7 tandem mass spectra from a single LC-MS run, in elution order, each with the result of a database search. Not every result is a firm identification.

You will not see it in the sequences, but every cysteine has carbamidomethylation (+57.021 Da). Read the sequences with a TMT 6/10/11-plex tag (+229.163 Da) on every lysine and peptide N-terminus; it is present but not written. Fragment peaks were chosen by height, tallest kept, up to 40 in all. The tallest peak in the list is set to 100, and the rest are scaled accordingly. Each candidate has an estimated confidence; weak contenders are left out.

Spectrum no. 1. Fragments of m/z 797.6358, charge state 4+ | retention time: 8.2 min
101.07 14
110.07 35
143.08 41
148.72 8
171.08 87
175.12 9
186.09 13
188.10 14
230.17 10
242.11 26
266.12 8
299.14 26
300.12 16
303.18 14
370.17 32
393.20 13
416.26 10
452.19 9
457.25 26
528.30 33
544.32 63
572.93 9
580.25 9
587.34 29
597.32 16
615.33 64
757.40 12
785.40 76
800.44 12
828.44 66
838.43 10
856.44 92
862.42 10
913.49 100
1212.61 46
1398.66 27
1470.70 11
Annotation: no assignments
Match: no peptide assigned

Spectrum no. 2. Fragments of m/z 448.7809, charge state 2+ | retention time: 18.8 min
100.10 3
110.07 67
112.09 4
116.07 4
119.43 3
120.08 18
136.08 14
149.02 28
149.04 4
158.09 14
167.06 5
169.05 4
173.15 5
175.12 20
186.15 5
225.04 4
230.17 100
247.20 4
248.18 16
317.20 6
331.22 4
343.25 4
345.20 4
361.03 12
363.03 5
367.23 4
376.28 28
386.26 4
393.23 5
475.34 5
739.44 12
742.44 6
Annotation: no assignments
Match: unknown

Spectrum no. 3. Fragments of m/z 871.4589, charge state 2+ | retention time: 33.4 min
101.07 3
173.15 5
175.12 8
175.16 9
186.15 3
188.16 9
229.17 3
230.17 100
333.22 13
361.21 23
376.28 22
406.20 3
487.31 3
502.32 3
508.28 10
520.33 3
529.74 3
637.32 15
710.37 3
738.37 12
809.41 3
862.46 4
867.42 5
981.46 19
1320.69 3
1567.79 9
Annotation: no assignments
Match: unassigned

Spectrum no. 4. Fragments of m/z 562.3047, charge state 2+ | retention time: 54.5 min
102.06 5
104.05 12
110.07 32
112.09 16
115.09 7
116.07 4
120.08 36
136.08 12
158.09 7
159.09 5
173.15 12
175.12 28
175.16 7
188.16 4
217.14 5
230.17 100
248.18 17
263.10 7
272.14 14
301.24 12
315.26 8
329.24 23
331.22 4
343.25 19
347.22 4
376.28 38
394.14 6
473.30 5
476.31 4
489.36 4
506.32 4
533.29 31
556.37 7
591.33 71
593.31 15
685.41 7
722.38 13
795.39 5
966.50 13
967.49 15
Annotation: 104.05 = Imm-M | 112.09 = Imm-R-NH3 | 120.08 = Imm-F | 158.09 = y1-NH3 | 175.12 = y1 | 230.17 = tag ion | 263.10 = internal-FD | 272.14 = y2-NH3 | 301.24 = a1 | 329.24 = b1 | 394.14 = internal-FDM | 476.31 = b2 | 533.29 = y4 | 591.33 = b3 | 722.38 = b4 | 795.39 = y6
Match: VFDMLNR
P(correct): 0.70

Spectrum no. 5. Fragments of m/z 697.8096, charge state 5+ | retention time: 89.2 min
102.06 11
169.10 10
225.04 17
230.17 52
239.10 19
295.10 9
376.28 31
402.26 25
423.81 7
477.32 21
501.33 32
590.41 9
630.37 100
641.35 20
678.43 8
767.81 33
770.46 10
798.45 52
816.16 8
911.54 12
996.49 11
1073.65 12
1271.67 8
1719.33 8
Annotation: 102.06 = Imm-E | 169.10 = internal-PA | 230.17 = tag ion | 376.28 = y1 | 402.26 = b2 | 423.81 = y3^2+ | 501.33 = b3 | 630.37 = b4 | 767.81 = y15^3+ | 770.46 = a6 | 798.45 = b6 | 911.54 = b7
Match: TAVEPALEGSPTAGSLKDVVEELKK
P(correct): 0.90
Modifications: only the fixed ones | Error: -2.7 ppm

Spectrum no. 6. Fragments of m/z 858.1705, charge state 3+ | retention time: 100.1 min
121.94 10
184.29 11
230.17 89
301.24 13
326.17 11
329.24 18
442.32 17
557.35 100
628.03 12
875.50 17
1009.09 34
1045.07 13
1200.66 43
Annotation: 230.17 = tag ion | 301.24 = a1 | 326.17 = internal-IDP | 329.24 = b1 | 442.32 = b2 | 557.35 = b3 | 875.50 = y9 | 1200.66 = y12
Match: VIDPFTIKPLDASTIVASAR
P(correct): 0.90
Modifications: only the fixed ones | Error: -5.6 ppm

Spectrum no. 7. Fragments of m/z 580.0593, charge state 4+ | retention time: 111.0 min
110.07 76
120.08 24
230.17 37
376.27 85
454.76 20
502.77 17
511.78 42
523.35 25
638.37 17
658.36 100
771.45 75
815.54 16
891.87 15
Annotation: 110.07 = Imm-H | 120.08 = Imm-F | 230.17 = tag ion | 376.27 = y1 | 454.76 = b6^2+ | 502.77 = b7-H2O^2+ | 511.78 = b7^2+ | 523.35 = y2 | 638.37 = y3 | 658.36 = b4 | 771.45 = b5
Match: LEADLHNMQGLVEDFK
P(correct): 0.90
Modifications: only the fixed ones | Error: -4.7 ppm

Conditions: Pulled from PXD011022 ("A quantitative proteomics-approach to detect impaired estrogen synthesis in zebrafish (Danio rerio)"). Sample from Danio rerio. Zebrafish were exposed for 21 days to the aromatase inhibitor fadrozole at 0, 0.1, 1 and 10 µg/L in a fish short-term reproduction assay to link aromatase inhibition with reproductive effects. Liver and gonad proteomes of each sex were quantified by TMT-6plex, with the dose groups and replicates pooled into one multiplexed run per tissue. Sample details: material: testis; time: 21 days exposure. The protease used was trypsin. Note that the instrument was Q Exactive.